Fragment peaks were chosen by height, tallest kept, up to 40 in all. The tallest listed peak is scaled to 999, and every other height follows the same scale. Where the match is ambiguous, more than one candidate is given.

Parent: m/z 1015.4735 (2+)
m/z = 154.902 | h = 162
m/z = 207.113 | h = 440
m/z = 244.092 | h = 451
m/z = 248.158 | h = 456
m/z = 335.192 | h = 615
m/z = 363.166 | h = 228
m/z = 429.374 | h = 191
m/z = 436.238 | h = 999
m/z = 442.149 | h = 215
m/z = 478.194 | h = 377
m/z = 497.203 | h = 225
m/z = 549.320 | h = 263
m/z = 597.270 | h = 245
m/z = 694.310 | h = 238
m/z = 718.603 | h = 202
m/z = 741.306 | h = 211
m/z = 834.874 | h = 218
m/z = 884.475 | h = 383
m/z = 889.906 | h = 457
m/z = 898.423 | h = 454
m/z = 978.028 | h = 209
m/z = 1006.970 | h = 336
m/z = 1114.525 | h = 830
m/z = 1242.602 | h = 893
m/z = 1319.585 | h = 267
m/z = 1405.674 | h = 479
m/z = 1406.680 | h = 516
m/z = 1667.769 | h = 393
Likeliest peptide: AYQDFYKDDATYLTSTK
How sure: 99%
Mods: none; Chemical formula: C92H132N20O32; Monoisotopic mass: 2028.9317 Da; Error: +0.4 ppm; Source protein: Sulfide dehydrogenase, flavoprotein subunit (fccB', O66600); Protein positions: 235-251; Taxon: Aquifex aeolicus; Residues the ladder does not order: A1-Y2, A10-Y12, T16-K17
Ion assignments:
a2	207.113
int(QD)	244.092
y2	248.158
y3	335.192
b3	363.166
y4	436.238
b4	478.194
y5	549.320
b12++	741.306
y8	884.475
y15-NH3++	889.906
y15++	898.423
precursor-NH3++	1006.970
y10	1114.525
y11	1242.602
y12	1405.674
y12 iso1	1406.680
y14	1667.769

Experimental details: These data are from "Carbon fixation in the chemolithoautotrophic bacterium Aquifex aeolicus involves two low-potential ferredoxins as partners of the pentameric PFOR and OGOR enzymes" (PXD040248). The sample derives from Aquifex aeolicus. Sample conditions: strain: VF5; material: cells; medium: SME mineral medium with H2/CO2 and thiosulfate; time: late exponential phase; extract: soluble fraction. Proteins were subjected to digestion with trypsin. Instrument: Q Exactive; fragmentation: HCD.